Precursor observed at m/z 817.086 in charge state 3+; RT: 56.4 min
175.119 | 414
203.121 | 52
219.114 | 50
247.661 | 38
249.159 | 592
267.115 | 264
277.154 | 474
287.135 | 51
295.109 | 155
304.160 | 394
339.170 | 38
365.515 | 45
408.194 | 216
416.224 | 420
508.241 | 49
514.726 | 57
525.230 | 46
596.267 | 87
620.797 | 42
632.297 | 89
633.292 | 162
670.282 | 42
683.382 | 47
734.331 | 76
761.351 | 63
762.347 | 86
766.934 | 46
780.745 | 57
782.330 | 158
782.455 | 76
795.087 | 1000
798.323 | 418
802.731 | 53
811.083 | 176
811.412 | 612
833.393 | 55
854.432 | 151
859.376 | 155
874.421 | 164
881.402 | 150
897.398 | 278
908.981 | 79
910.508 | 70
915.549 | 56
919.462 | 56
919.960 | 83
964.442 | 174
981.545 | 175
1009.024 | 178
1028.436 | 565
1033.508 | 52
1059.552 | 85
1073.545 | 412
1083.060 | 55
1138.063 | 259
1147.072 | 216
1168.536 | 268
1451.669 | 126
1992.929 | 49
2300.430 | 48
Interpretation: RQVVEAVQAPVQERPEAEEER
Estimated probability: 99%
Calculated mass: 2448.2357 Da
Matched intensity: 35%
Backbone bonds with an ion: 13 of 20
From protein: Ladinin-1 (Lad1, P57016)
Protein positions: 97-117
Protein's organism: Mus musculus
Marked peaks: y(1) at 175.119, y(2)-NH3 at 287.135, y(2) at 304.160, y(8) 2+ at 508.241, b(6) at 683.382, b(7) at 782.455, precursor-H2O 3+ at 811.083, precursor-NH3 3+ at 811.412, y(7) at 859.376, b(16) 2+ at 908.981, b(8) at 910.508, y(16) 2+ at 919.462, y(16) 2+ 13C at 919.960, b(9) at 981.545, b(18) 2+ at 1009.024, y(18) 2+ at 1033.508, b(19) 2+ at 1073.545, b(20) 2+ at 1138.063, y(20) 2+ at 1147.072, y(12)-NH3 at 1451.669

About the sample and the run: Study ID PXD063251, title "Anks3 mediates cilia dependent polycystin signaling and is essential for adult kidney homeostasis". The sample analysed here came from Mus musculus. The sample was digested using trypsin. Acquisition instrument: Q Exactive Plus.